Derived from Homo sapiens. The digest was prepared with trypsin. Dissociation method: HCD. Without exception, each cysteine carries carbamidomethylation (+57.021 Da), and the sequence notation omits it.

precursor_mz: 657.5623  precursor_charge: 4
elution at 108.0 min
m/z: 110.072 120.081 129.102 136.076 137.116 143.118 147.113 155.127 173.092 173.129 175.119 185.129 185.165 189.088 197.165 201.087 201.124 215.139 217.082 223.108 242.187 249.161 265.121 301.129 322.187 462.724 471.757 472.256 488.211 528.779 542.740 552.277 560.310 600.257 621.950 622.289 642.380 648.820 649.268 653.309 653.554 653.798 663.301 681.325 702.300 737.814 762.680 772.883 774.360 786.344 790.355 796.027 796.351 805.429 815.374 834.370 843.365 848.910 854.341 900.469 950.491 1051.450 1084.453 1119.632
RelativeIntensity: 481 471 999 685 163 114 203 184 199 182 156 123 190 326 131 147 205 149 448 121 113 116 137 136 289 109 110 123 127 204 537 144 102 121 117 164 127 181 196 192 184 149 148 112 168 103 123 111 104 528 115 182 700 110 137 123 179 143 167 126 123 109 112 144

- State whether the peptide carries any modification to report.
  Yes. On the peptide: deamidation on N14.

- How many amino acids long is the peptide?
  22 residues in total.

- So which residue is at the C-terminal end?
  R (arginine).

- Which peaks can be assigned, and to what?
  y1 (175.119), y2 (322.187), y4 (552.277), y5 (681.325), y6 (796.351), y7(2+) (462.724), y8(2+) (542.740), y9(2+) (600.257), y11(2+) (702.300), y12(2+) (737.814), y13(2+) (786.344), y14(2+) (843.365), y20(3+) (796.027), b2 (242.187), b6 (642.380), b8(2+) (471.757), b9(2+) (528.779), y5-H2O (663.301), y14-H2O(2+) (834.370), precursor-NH3(4+) (653.309), internal TA (173.092), internal AL (185.129), internal LT (215.139), internal YH (301.129), internal PAGFN[Deamidated] (488.211), imm H (110.072), imm F (120.081), imm Y (136.076), b8(2+) 13C (472.256), precursor-NH3(4+) 13C (653.554)

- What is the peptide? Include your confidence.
  KLTALDYHNPAGFN[Deamidated]CKDETEFR
Estimated probability: 0.99
Could also be: none in contention

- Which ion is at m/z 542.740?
  What appears at m/z 542.740 is y8(2+), namely the last 8 residues (CKDETEFR), charge 2+.

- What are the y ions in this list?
  y1, y2, y4, y5, y6, y7, y8, y9, y11, y12, y13, y14 and y20.

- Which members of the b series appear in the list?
  b2, b6, b8 and b9.